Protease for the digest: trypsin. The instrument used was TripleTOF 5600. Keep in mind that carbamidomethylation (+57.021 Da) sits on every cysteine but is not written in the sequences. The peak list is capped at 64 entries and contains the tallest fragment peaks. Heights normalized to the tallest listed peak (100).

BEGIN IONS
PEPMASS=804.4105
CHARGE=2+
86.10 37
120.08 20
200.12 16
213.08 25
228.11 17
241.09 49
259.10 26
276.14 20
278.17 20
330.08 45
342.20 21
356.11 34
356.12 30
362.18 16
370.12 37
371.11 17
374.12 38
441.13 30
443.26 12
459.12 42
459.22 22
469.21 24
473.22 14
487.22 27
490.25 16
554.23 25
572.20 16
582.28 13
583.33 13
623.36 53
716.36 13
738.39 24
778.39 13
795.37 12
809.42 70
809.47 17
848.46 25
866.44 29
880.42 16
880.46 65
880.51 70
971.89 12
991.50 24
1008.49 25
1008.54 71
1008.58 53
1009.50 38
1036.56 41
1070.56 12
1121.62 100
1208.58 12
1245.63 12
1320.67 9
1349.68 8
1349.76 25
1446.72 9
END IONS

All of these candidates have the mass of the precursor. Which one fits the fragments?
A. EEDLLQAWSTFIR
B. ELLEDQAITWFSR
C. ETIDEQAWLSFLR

A
How many b and y ions match? 6 for A, 3 for B and 0 for C.

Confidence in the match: 99%
Interpreted peaks: y5 (623.36); y6 (809.42); y7 (880.46); y8 (1008.54); y9 (1121.62); b3 (374.12); y8-NH3 (991.50); b2-H2O (241.09); b3-H2O (356.11); b5-H2O (582.28); internal QAWS (473.22); Imm-F (120.08)